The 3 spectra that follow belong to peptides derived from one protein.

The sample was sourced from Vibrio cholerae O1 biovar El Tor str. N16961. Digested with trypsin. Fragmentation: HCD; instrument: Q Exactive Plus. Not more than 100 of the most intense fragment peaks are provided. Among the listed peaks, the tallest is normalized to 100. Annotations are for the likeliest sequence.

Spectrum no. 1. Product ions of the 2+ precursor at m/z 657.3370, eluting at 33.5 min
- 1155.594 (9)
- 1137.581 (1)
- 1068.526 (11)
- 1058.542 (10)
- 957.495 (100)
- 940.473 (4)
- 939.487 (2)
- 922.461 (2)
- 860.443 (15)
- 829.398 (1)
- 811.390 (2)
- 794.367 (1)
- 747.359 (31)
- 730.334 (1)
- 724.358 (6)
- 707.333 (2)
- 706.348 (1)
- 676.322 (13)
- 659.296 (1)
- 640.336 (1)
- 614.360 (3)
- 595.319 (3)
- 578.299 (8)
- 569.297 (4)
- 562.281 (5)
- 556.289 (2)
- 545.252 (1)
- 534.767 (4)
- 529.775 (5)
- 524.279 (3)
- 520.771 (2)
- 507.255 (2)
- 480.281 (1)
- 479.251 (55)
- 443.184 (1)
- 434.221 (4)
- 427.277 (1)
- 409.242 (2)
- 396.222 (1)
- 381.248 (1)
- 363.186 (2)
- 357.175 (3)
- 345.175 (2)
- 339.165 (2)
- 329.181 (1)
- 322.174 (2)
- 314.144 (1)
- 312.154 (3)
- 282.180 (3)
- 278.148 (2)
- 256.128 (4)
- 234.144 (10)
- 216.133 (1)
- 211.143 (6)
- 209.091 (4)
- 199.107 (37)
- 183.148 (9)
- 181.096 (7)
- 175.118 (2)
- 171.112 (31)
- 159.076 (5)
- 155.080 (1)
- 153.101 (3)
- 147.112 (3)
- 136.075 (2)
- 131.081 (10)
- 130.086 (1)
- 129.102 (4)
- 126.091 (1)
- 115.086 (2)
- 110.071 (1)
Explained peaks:
957.50,y9
479.25,y9(2+)
199.11,int. PT
171.11,int. PT-28
747.36,y7
860.44,y8
676.32,y6
131.08,a2
1058.54,y10
234.14,y2
183.15,int. PL-28
1155.59,y11
578.30,y11(2+)
181.10,int. PT-18
211.14,int. PL
529.78,y10(2+)
159.08,b2
562.28,y5
569.30,y11-18(2+)
434.22,y4
940.47,y9-17
129.10,y1-18
256.13,b3
357.18,b4
282.18,int. PLA
147.11,y1
595.32,int. PLANQA
524.28,int. PLANQ
939.49,y9-18
339.17,b4-18
363.19,y3
409.24,int. PTPL
345.18,y3-18
520.77,y10-18(2+)
130.09,y1-17
396.22,int. PLAN
730.33,y7-17
1137.58,y11-18
480.28,int. PTPLA
545.25,y5-17
216.13,y2-18
314.14,int. ANQ
329.18,a4
443.18,int. NQAE
659.30,y6-17
What it could be:
* SAPTPLANQAESK (prob. 99%)

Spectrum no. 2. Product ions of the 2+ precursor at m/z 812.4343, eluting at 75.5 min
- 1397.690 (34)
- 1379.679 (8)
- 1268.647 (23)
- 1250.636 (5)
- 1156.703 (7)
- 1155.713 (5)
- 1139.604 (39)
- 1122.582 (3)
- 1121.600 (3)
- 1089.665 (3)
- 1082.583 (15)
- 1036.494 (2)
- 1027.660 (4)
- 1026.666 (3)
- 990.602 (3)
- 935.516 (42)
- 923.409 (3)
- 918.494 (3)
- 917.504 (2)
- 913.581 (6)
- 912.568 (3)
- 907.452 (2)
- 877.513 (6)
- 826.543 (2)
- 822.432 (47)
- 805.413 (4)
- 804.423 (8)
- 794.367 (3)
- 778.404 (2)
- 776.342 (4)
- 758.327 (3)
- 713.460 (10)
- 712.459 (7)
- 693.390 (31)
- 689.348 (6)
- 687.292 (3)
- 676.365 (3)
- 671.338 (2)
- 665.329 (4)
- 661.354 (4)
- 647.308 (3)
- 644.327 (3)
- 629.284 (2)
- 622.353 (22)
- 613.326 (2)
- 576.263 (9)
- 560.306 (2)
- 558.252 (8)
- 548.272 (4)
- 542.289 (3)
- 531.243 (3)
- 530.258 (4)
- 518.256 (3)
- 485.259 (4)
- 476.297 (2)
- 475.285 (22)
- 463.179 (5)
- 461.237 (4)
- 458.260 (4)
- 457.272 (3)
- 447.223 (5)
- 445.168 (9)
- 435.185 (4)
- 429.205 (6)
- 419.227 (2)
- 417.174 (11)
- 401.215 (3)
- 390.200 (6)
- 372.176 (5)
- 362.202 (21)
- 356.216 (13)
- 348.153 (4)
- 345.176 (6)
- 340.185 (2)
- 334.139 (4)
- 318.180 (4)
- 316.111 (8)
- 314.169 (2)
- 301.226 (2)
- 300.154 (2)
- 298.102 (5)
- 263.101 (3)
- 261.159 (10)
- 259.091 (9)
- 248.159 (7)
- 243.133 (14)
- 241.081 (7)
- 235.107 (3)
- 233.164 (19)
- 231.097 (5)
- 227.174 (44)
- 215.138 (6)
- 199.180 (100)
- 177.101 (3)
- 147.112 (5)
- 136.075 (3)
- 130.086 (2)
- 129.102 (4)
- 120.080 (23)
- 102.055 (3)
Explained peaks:
199.18,a2
822.43,y7
227.17,b2
935.52,y8
1139.60,y10
1397.69,y12
693.39,y6
1268.65,y11
120.08,immonium F
622.35,y5
475.29,y4
362.20,y3
233.16,int. FI-28
1082.58,y9
243.13,int. IE
356.22,b3
261.16,int. FI
259.09,int. EE
804.42,y7-18
316.11,int. EEG
1379.68,y12-18
241.08,int. EE-18
248.16,y2
345.18,y3-17
215.14,int. IE-28
390.20,int. FIE
689.35,b6
447.22,int. EGFI
147.11,y1
231.10,int. EE-28
1250.64,y11-18
463.18,int. EEGF
372.18,int. IEE
298.10,int. EEG-18
661.35,a6
461.24,int. FIEA
129.10,y1-18
318.18,int. GFI
458.26,y4-17
805.41,y7-17
334.14,int. EGF
485.26,b4
348.15,int. EAF
1122.58,y10-17
102.06,immonium E
457.27,y4-18
918.49,y8-17
1121.60,y10-18
676.37,y6-17
917.50,y8-18
314.17,int. IEA
130.09,y1-17
671.34,b6-18
What it could be:
* LIEEGFIEAFLNTK (prob. 99%)

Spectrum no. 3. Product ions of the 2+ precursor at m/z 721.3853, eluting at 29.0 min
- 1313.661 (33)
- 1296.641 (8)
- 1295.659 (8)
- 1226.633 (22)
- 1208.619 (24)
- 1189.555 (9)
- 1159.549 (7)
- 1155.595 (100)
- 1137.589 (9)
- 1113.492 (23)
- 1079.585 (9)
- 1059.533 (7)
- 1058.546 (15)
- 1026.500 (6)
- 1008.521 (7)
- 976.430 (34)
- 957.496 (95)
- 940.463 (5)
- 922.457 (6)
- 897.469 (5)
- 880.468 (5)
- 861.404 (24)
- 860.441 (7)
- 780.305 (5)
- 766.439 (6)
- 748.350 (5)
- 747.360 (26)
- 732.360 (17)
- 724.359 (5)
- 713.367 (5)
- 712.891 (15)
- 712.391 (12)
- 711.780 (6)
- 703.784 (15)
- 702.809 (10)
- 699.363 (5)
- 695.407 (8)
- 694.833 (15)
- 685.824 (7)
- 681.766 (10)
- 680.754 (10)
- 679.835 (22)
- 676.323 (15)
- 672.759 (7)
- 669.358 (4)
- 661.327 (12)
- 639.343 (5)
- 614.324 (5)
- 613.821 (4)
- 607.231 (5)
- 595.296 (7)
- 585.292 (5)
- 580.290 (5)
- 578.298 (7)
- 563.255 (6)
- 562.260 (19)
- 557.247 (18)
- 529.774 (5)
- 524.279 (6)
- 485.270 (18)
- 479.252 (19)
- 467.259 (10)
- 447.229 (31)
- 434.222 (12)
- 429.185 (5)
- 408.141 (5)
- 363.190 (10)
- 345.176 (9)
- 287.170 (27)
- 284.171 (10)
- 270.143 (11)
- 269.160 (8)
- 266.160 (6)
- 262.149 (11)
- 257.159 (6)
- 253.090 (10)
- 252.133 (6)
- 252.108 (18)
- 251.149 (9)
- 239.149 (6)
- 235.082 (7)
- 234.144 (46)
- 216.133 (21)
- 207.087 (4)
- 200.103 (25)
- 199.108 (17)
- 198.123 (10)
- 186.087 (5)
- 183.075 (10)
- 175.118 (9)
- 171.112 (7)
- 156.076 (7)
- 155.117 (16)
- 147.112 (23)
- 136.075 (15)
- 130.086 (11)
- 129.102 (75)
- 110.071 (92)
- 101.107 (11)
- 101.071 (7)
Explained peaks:
1155.60,y11
957.50,y9
129.10,y1-18
234.14,y2
1313.66,y13
287.17,b3
747.36,y7
200.10,int. QA
1208.62,b12
147.11,y1
1226.63,y12
216.13,b2
479.25,y9(2+)
485.27,b5
199.11,b2-17
676.32,y6
1058.55,y10
434.22,y4
101.11,a1
130.09,y1-17
270.14,b3-17
467.26,b5-18
363.19,y3
198.12,b2-18
345.18,y3-18
1079.59,b11
1137.59,y11-18
1295.66,b13
695.41,b7
269.16,b3-18
1296.64,y13-17
101.07,immonium Q
578.30,y11(2+)
860.44,y8
766.44,b8
524.28,int. PLANQ
614.32,y12(2+) isotope
186.09,int. AN
940.46,y9-17
529.77,y10(2+)
613.82,y12(2+)
What it could be:
* KSAPTPLANQAESK (prob. 99%)

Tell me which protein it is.
protein-N(pi)-phosphohistidine--D-fructose phosphotransferase (VC_1826, Q9KR21).

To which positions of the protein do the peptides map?
LIEEGFIEAFLNTK (123-136), KSAPTPLANQAESK (148-161), SAPTPLANQAESK (149-161).

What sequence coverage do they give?
28 of 633 residues, which is 4%.